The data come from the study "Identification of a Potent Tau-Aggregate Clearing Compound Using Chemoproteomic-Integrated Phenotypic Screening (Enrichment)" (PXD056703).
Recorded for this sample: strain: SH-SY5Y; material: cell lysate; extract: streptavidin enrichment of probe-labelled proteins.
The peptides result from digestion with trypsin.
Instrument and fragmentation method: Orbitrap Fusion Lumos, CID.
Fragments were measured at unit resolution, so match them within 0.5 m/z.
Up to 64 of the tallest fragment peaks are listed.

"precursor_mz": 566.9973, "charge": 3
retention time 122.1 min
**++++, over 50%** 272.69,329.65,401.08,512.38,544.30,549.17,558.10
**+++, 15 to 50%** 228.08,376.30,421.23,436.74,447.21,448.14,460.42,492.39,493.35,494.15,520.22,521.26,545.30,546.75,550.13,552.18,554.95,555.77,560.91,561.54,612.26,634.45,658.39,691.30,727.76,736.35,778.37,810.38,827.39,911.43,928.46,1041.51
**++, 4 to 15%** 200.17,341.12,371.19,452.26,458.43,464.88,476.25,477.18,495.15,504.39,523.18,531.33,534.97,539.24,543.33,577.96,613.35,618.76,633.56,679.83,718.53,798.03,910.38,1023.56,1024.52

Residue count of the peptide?
13 residues long.

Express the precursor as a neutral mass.
The neutral mass is 1697.970 Da, from (m/z − 1.00728) × 3.

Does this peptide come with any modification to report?
Yes. Modification(s): a TMT 6/10/11-plex tag on K13.

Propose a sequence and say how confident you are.
NLINQMLTINPAK[TMT6plex] (99%)

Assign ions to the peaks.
[(200.17, "a2"), (228.08, "b2"), (272.69, "y3^2"), (329.65, "y4^2"), (341.12, "b3"), (376.30, "y1"), (436.74, "y6^2"), (447.21, "y2"), (464.88, "b8^2"), (493.35, "y7^2"), (512.38, "b9-H2O^2"), (521.26, "b9^2"), (544.30, "y3"), (545.30, "y3 13C"), (560.91, "prec-H2O^3"), (658.39, "y4"), (679.83, "y10^2"), (736.35, "y11^2"), (827.39, "b7"), (910.38, "b8-H2O"), (928.46, "b8"), (1023.56, "b9-H2O"), (1041.51, "b9")]

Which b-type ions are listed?
b2, b3, b7, b8 and b9.

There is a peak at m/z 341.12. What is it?
m/z 341.12 is due to b3, that is, the first 3 residues (NLI), charge 1+.